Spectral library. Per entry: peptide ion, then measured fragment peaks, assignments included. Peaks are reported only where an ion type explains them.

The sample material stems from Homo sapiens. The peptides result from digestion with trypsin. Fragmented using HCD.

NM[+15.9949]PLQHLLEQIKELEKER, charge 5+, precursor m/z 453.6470
110.071;1000 = immonium H
175.118;676 = y1
198.088;198 = b2-CH4SO
258.110;197 = int EQ
262.086;463 = b2
304.161;577 = y2
339.203;209 = int PLQ
393.209;162 = y6-H2O(2+)
432.258;595 = y3
466.264;548 = y7(2+)
472.263;159 = y11(3+)
476.261;407 = int PLQH
509.964;214 = y12(3+)
522.805;318 = y8(2+)
555.651;403 = y13(3+)
561.294;542 = y4
577.835;264 = y9-H2O(2+)
578.327;455 = y9-NH3(2+)
586.836;246 = y9(2+)
642.351;414 = y10-H2O(2+)
651.354;738 = y10(2+)
674.382;596 = y5
707.902;681 = y11(2+)
764.440;225 = y12(2+)
803.428;821 = y6
832.964;288 = y13(2+)
931.515;500 = y7
Estimated confidence: 0.99

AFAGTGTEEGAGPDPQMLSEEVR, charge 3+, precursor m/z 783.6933
120.081;635 = immonium F
127.087;92 = int GP-CO
155.082;110 = int GP
158.093;71 = y1-NH3
175.119;475 = y1
185.092;101 = int PD-CO
191.118;479 = a2
198.124;162 = int PQ-CO
201.124;87 = int LS
213.087;270 = int PD
219.113;221 = b2
226.119;536 = int PQ
270.108;398 = int GPD
274.187;294 = y2
316.114;70 = int EEG
341.148;70 = int DPQ
357.158;96 = int PQM
403.232;117 = y3
487.230;126 = b6-H2O
532.275;141 = y4
536.261;122 = y9-NH3(2+)
544.775;379 = y9(2+)
619.306;873 = y5
717.323;142 = b8-H2O
732.390;766 = y6
846.364;89 = b9-H2O
863.430;962 = y7
903.379;89 = b10-H2O
921.399;86 = b10
973.484;90 = y8-H2O
991.476;285 = y8
1071.530;85 = y9-NH3
1088.539;1000 = y9
1203.560;122 = y10
1261.549;71 = b14
1357.643;80 = y12
Estimated confidence: 0.99

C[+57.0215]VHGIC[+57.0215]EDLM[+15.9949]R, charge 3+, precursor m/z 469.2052
110.071;835 = immonium H
133.043;1000 = a1
158.093;124 = y1-NH3
175.119;780 = y1
232.112;141 = a2
258.156;284 = y2-CH4SO
308.172;109 = int HGI
322.151;682 = y2
371.240;631 = y3-CH4SO
397.165;263 = b3
435.241;370 = y3
454.187;868 = b4
486.265;814 = y4-CH4SO
539.277;505 = a5
550.265;322 = y4
567.268;646 = b5
615.315;520 = y5-CH4SO
679.313;210 = y5
727.303;180 = b6
Estimated confidence: 0.99